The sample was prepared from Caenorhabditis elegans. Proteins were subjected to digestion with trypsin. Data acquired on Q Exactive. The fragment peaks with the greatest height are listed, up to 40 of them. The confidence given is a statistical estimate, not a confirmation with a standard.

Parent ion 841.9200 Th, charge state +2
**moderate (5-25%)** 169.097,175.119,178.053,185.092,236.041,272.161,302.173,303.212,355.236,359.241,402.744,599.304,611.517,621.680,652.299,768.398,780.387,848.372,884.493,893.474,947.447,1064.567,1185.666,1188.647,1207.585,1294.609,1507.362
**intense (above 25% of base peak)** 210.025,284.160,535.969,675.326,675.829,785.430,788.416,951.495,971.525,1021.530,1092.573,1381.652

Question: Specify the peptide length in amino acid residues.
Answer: It has 16 residues.

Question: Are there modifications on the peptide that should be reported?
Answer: No.

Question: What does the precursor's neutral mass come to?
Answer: Applying (m/z − 1.00728) × 2 yields 1681.825 Da.

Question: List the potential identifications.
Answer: TTVSSDAGAIEYELAR (prob. 0.99)

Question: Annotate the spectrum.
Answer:
* 175.119 = y1
* 359.241 = y3
* 780.387 = y6
* 893.474 = y7
* 1021.530 = y9
* 1092.573 = y10
* 1207.585 = y11
* 1294.609 = y12
* 1381.652 = y13
* 302.173 = b3
* 185.092 = b2-18
* 284.160 = b3-18

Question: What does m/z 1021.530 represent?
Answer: Peak at m/z 1021.530, assigned y9: the last 9 residues (GAIEYELAR), charge 1+.

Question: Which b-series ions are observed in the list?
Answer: b3.

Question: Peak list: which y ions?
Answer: y1, y3, y6, y7, y9, y10, y11, y12 and y13.

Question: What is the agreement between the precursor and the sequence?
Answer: A theoretical m/z of 841.9152 puts the error at +5.7 ppm.